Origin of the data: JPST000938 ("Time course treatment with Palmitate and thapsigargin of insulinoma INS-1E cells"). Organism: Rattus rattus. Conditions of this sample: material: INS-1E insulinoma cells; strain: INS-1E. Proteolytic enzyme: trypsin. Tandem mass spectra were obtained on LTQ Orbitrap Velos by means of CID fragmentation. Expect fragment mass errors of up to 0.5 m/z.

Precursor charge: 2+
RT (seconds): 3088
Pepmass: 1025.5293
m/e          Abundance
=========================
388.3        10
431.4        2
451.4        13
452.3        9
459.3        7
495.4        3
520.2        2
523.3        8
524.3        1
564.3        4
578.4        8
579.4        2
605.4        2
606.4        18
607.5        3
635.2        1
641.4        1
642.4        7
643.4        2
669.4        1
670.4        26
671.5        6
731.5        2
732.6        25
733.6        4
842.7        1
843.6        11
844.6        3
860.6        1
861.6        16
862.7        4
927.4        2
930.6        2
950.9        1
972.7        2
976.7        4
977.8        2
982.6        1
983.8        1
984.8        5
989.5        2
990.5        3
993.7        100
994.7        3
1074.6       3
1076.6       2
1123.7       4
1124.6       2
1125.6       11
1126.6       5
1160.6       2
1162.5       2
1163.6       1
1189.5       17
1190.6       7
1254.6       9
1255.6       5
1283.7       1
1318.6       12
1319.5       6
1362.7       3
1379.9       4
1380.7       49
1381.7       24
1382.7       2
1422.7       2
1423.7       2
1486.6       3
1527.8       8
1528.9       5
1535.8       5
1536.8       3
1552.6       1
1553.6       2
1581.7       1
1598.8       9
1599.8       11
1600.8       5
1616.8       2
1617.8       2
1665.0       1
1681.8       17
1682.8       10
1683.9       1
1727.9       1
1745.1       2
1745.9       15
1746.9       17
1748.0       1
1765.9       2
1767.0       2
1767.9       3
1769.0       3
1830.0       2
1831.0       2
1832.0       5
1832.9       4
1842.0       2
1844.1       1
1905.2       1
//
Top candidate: (+304.21)-M(+15.99)AFPC(+57.02)FDEPALK(+304.21)
ID confidence: very strong, 99%
Also possible: n/a
Modified residues: an iTRAQ 8-plex tag on the N-terminus, oxidation on M1, carbamidomethylation on C5 and an iTRAQ 8-plex tag on K12
Elemental formula: C79[13C]14H144N20[15N]2O25S2
Monoisotopic mass: 2049.0525 Da
Precursor error: -4.1 ppm
Intensity explained: 46%
Backbone bonds with an ion: 9 of 11
Protein match: Endoplasmic reticulum aminopeptidase 1 (Erap1, Q9JJ22)
Measured neutral mass: 2049.044 Da
Order not shown by the fragments: P4-C5, P9-A10
Annotation: 451.4: y1 | 564.3: y2 | 732.6: y4 | 861.6: y5 | 976.7: y6 | 1123.7: y7 | 1380.7: y9 | 1527.8: y10 | 1598.8: y11 | 452.3: b1 | 523.3: b2 | 670.4: b3 | 1074.6: b6 | 1189.5: b7 | 1318.6: b8 | 1486.6: b10 | 1599.8: b11 | 843.6: y5-H2O | 1362.7: y9-H2O | 495.4: a2 | 524.3: b2 iso1 | 671.5: b3 iso1 | 733.6: y4 iso1 | 862.7: y5 iso1 | 977.8: y6 iso1 | 1124.6: y7 iso1 | 1190.6: b7 iso1 | 1319.5: b8 iso1 | 1381.7: y9 iso1 | 1528.9: y10 iso1 | 1600.8: b11 iso1